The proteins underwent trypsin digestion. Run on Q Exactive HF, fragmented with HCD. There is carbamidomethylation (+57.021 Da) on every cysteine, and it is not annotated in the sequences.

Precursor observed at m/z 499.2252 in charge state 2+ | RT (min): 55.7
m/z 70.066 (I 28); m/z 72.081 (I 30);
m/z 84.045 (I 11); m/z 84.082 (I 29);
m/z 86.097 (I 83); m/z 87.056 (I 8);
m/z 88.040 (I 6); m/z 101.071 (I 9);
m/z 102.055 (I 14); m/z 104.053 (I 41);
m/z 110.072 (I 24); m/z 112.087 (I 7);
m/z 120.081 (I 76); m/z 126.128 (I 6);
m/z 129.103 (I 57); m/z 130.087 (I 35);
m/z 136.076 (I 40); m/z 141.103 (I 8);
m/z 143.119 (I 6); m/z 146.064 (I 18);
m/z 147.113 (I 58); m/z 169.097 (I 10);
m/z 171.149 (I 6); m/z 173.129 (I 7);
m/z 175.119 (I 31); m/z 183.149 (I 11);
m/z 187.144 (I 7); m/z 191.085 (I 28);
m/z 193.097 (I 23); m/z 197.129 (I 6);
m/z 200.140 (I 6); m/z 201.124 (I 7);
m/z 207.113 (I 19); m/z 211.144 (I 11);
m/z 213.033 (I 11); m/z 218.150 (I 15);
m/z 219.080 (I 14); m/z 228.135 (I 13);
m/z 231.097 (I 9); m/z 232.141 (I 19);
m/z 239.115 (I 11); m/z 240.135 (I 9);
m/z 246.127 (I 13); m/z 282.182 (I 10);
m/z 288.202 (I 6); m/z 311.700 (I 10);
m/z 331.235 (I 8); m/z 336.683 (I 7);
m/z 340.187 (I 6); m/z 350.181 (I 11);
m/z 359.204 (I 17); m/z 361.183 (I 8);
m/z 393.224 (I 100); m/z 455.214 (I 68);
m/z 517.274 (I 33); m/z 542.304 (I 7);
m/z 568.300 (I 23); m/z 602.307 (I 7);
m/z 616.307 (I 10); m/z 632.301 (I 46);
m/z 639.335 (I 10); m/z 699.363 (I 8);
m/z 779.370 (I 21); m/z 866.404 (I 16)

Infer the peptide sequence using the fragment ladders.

Converting the precursor at m/z 499.2252 (2+) to neutral mass gives 996.436 Da.

y series from the C-terminal end, starting value H2O + H+ (19.018):
y1 175.119: +156.101 = R
y2 232.141: +57.022 = G
y3 361.183: +129.042 = E
y(n) 517.274: +156.091 = a gap (could be R, or G + V, in either order)
y(n) 632.301: +115.027 = a gap consistent with D
y(n) 779.370: +147.069 = F
y(n) 866.404: +87.034 = S
Between the last y ion and the whole peptide (MH+): 131.04 = M

Sequence with mass gaps: MSF(115.027 Da)(156.091 Da)EGR.

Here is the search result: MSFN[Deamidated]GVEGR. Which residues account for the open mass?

115.027 Da is N[Deamidated], whose residues add up to 115.027.
156.091 Da is GV, whose residues add up to 156.090.
The whole peptide comes to 996.433 Da, against 996.436 measured.

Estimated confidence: almost certain
Explained peaks:
  175.119 y1
  232.141 y2
  361.183 y3
  517.274 y5
  632.301 y6
  779.370 y7
  866.404 y8
  219.080 b2
  191.085 a2
  72.081 imm V
  84.045 imm E-H2O
  102.055 imm E
  104.053 imm M
  112.087 imm R-NH3
  120.081 imm F